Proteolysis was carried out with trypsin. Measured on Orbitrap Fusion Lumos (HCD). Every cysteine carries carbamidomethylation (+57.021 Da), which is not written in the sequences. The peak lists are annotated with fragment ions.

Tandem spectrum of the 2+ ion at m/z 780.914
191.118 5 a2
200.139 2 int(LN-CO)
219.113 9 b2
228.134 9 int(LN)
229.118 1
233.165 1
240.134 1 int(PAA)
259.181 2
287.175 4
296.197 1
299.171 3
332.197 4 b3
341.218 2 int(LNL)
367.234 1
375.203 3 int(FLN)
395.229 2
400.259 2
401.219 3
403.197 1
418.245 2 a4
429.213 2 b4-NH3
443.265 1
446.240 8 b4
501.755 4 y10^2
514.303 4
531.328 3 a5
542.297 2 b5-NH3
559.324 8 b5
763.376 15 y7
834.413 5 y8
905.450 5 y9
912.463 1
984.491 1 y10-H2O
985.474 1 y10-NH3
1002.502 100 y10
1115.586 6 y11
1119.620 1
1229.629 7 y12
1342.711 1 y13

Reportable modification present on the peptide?
Nope.

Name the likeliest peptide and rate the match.
* AFLNLPAAPSSMSVR (confident)

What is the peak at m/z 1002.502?
Ion: y10. m/z: 1002.502. Corresponds to the last 10 residues (PAAPSSMSVR), charge 1+.